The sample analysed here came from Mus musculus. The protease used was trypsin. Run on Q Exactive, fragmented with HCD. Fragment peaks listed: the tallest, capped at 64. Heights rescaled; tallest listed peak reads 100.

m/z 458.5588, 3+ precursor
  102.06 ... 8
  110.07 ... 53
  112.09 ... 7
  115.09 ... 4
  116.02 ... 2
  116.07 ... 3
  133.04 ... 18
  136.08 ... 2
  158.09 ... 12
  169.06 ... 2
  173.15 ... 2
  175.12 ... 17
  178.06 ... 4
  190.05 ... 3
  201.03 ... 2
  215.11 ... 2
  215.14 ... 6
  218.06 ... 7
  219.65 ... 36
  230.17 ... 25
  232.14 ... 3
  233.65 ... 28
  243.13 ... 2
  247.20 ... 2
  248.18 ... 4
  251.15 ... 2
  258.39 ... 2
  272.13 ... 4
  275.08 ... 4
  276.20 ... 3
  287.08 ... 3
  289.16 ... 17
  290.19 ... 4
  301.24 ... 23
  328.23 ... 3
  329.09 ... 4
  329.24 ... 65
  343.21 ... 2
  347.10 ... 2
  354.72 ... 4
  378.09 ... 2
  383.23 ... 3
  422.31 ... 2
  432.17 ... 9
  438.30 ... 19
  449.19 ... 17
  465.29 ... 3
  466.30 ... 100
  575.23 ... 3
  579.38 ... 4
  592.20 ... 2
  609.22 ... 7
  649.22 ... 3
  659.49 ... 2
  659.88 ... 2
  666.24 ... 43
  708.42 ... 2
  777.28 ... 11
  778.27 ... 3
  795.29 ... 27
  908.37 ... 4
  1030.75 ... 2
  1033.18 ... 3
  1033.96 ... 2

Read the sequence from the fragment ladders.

Since the precursor at m/z 458.5588 has charge 3+, its neutral mass is 1372.655 Da.

The y ions, taken from the C-terminus, build up from water plus a proton (19.018):
y1 175.12: +156.10 = R
y2 232.14: +57.02 = G
y3 289.16: +57.02 = G
y4 449.19: +160.03 = C(+57.02)
y5 609.22: +160.03 = C(+57.02)
y6 666.24: +57.02 = G
y7 795.29: +129.05 = E
y8 908.37: +113.08 = L/I
Subtracting the last y ion from MH+: 465.29 = a gap, perhaps H + V, after taking off the terminal +229.16

The b ladder begins at 1.007 (a proton) and is read from the N-terminus:
b1 329.24: +328.23 = V with the terminal +229.16
b2 466.30: +137.06 = H
b3 579.38: +113.08 = L/I
b4 708.42: +129.04 = E

This spectrum was matched to [TMT6plex]-VHLEGC[Carbamidomethyl]C[Carbamidomethyl]GGR, which has a computed mass of 1372.654 Da. The steps do not tell L from I, so the letters chosen there are not shown by the ladders.

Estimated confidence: high
Peak assignments: 102.06 = Imm-E | 110.07 = Imm-H | 112.09 = Imm-R-NH3 | 133.04 = Imm-C(cam) | 158.09 = y1-NH3 | 175.12 = y1 | 215.11 = y2-NH3 | 215.14 = int. LE-CO | 218.06 = int. GC[Carbamidomethyl] | 230.17 = whole tag | 232.14 = y2 | 233.65 = b2 2+ | 243.13 = int. LE | 251.15 = int. HL | 272.13 = y3-NH3 | 275.08 = int. C[Carbamidomethyl]GG | 289.16 = y3 | 290.19 = b3 2+ | 301.24 = a1 | 329.09 = int. EGC[Carbamidomethyl]-H2O | 329.24 = b1 | 347.10 = int. EGC[Carbamidomethyl] | 354.72 = b4 2+ | 378.09 = int. GC[Carbamidomethyl]C[Carbamidomethyl] | 383.23 = b5 2+ | 432.17 = y4-NH3 | 438.30 = a2 | 449.19 = y4 | 466.30 = b2 | 579.38 = b3 | 592.20 = y5-NH3 | 609.22 = y5 | 649.22 = y6-NH3 | 666.24 = y6 | 708.42 = b4 | 777.28 = y7-H2O | 778.27 = y7-NH3 | 795.29 = y7 | 908.37 = y8